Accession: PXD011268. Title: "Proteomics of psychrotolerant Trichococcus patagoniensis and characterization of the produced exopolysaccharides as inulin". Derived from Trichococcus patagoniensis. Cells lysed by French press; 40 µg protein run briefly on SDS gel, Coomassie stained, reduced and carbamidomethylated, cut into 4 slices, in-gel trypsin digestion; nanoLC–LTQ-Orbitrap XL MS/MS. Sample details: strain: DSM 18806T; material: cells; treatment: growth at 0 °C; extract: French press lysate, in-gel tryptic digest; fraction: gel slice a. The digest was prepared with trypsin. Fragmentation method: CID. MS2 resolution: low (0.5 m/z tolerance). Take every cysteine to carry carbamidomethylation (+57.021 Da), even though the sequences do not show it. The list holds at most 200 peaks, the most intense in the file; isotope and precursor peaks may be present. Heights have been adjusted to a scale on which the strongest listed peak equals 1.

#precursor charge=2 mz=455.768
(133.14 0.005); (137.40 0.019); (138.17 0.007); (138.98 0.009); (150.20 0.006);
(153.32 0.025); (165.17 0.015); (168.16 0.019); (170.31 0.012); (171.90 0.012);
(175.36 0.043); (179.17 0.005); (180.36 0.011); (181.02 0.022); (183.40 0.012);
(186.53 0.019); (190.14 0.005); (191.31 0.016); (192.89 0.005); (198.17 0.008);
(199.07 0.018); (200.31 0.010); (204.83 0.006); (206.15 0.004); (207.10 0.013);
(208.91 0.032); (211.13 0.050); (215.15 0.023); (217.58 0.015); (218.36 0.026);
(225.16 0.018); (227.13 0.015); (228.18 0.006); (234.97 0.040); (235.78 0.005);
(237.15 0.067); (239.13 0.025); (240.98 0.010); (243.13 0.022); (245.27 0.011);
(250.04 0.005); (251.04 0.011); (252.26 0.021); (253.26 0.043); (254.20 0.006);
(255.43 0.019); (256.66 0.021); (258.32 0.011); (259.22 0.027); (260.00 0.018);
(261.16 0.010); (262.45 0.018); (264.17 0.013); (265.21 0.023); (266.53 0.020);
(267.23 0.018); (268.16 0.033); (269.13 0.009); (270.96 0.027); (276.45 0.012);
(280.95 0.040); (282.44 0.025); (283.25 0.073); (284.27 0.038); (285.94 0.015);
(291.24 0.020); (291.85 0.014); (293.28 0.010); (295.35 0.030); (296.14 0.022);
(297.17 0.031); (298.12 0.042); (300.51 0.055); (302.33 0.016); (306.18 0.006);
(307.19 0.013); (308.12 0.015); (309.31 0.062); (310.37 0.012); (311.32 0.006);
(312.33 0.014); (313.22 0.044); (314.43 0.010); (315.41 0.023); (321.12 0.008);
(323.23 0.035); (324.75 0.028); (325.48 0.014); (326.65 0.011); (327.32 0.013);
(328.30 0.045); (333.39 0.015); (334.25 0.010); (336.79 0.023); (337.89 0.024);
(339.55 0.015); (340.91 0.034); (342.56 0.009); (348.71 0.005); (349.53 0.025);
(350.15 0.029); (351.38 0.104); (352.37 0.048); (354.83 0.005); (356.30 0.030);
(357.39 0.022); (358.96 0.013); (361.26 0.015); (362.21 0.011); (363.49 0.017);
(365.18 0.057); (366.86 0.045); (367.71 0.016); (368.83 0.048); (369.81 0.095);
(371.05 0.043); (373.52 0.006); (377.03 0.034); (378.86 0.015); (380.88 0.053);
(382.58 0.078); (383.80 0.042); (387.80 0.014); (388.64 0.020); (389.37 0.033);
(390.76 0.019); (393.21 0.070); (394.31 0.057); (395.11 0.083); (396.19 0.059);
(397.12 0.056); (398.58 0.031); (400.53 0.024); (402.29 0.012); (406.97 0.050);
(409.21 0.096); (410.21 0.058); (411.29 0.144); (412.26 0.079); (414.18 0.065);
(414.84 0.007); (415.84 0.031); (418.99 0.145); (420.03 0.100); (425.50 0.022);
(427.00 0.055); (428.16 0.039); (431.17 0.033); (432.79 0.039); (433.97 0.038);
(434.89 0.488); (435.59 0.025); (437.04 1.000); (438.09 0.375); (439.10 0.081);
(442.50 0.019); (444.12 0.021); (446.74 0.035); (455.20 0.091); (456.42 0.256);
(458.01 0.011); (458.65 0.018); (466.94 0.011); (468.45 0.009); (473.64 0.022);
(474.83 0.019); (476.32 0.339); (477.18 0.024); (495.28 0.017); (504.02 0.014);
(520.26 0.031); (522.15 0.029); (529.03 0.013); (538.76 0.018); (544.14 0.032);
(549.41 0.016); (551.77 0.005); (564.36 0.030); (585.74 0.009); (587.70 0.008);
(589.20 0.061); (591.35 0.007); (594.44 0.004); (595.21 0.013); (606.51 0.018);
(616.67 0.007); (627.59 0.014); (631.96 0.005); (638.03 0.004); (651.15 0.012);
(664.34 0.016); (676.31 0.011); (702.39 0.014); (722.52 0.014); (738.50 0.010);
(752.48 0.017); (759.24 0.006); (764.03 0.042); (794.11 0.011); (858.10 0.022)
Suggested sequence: [Gln->pyro-Glu]-QPLISELK
Assignment confidence: 90%
Mods: cyclisation to pyroglutamate on the N-terminus
Calculated mass: 909.5171 Da
Matched intensity: 13%
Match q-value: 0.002
Organism: Trichococcus patagoniensis
Precursor neutral mass: 909.521 Da
Assigned peaks: 181.02 a2; 208.91 b2; 434.89 b4; 476.32 y4; 477.18 y4 isotope; 522.15 b5; 589.20 y5